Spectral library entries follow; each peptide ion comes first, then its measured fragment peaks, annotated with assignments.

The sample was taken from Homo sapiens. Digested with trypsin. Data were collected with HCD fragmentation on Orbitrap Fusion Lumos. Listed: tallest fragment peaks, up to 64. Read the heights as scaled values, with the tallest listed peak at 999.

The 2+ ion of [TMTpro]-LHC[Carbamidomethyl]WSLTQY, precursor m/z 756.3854
119.082	51	?
136.076	41	Y immonium
159.092	130	W immonium
173.128	46	?
178.400	40	?
178.404	414	?
178.411	999	?
199.788	41	?
230.113	201	internal TQ
247.108	45	?
278.182	50	?
286.696	39	?
292.129	181	y(2)-H2O
293.113	154	y(2)-NH3
305.213	37	cleaved tag
310.140	43	y(2)
312.693	52	?
319.121	35	internal C[Carbamidomethyl]W-CO
344.200	191	?
347.117	43	internal C[Carbamidomethyl]W
358.198	520	?
383.737	38	?
390.304	69	a(1)
394.160	61	y(3)-NH3
405.733	87	?
411.186	39	y(3)
416.139	69	internal C[Carbamidomethyl]WS-H2O
418.299	253	b(1)
421.219	175	?
427.219	66	?
430.225	98	?
434.149	38	internal C[Carbamidomethyl]WS
436.225	40	?
437.240	323	?
440.244	38	?
449.249	232	?
451.238	266	b(4)^2
480.756	82	?
485.748	476	b(5)-H2O^2
494.753	373	b(5)^2
527.363	85	a(2)
528.293	54	?
537.300	45	?
542.290	121	b(6)-H2O^2
551.295	65	b(6)^2
555.357	444	b(2)
583.809	39	?
592.814	372	b(7)-H2O^2
601.327	56	?
624.378	61	?
687.393	75	a(3)
715.388	279	b(3)
810.460	34	?
841.430	74	?
873.472	95	a(4)
901.469	79	b(4)
929.688	65	?
960.506	41	a(5)
970.488	110	b(5)-H2O
988.499	159	b(5)
1073.586	43	a(6)
1083.567	57	b(6)-H2O
1101.583	60	b(6)
1184.620	65	b(7)-H2O
Estimated confidence: confident, 99%

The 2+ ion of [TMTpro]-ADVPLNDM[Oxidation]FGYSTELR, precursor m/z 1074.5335
115.836	27	?
175.119	78	y(1)
178.400	53	?
178.405	849	?
178.411	966	?
230.170	60	?
233.180	27	?
284.139	28	?
288.202	95	y(2)
305.214	48	cleaved tag
348.256	39	a(1)
376.251	117	b(1)
417.245	30	y(3)
420.242	36	?
440.213	32	internal PLND
451.320	42	?
490.274	35	?
491.279	573	b(2)
518.292	28	y(4)
557.299	58	?
562.352	83	a(3)
590.347	294	b(3)
605.324	41	y(5)
649.420	166	?
687.400	34	b(4)
800.483	44	b(5)
808.473	32	?
822.495	50	?
825.408	49	y(7)
961.553	39	?
962.053	145	?
1029.551	106	b(7)
1033.526	48	?
1042.534	999	precursor-CH4SO^2
1055.514	288	y(9)-CH4SO
1065.525	31	precursor-H2O^2
1104.582	27	?
1119.512	47	y(9)
1122.687	31	?
1170.535	45	y(10)-CH4SO
1175.617	44	?
1205.645	36	?
1259.648	34	?
1274.686	114	?
1284.584	45	y(11)-CH4SO
1348.588	47	y(11)
1366.807	29	?
1397.668	47	y(12)-CH4SO
1494.719	428	y(13)-CH4SO
1558.720	107	y(13)
1576.782	28	?
1593.789	233	y(14)-CH4SO
1657.786	80	y(14)
1708.820	74	y(15)-CH4SO
1761.957	28	?
1821.729	76	?
1905.905	29	?
1922.919	125	?
1923.925	167	?
1926.935	77	?
1927.935	115	?
1928.940	177	?
1987.922	48	?
1992.943	41	?
Estimated confidence: confident, 99%

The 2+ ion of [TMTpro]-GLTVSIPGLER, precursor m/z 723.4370
142.746	24	?
142.857	28	?
143.415	28	?
143.526	23	?
155.082	30	?
175.119	268	y(1)
178.404	89	?
178.410	384	?
230.170	79	?
232.177	22	?
233.180	29	?
268.166	43	internal IPG
287.135	20	y(2)-NH3
304.162	20	y(2)
305.214	48	cleaved tag
362.236	91	b(1)
372.732	34	?
397.208	64	internal PGLE
418.298	30	?
447.326	44	a(2)
451.321	24	?
475.320	115	b(2)
511.288	54	?
554.293	220	y(5)-NH3
558.358	23	b(3)-H2O
571.320	246	y(5)
576.368	114	b(3)
657.426	26	b(4)-H2O
675.436	93	b(4)
684.403	40	y(6)
701.423	40	?
714.431	79	precursor-H2O^2
744.458	102	b(5)-H2O
762.468	250	b(5)
771.435	119	y(7)
847.557	48	a(6)
857.541	180	b(6)-H2O
870.503	87	y(8)
875.552	151	b(6)
971.551	157	y(9)
1028.590	29	?
1029.626	27	b(8)
1084.634	79	y(10)
1141.656	100	?
1198.681	25	?
1213.691	62	?
1216.700	145	?
1266.713	36	?
1267.705	93	?
1270.716	42	?
1271.729	62	?
1273.723	91	?
1283.730	250	?
1284.728	734	?
1285.727	999	?
1288.738	634	?
1289.741	642	?
1290.745	963	?
1312.721	34	?
1313.722	38	?
1314.725	45	?
1315.729	55	?
1317.735	57	?
1319.742	38	?
Estimated confidence: confident, 99%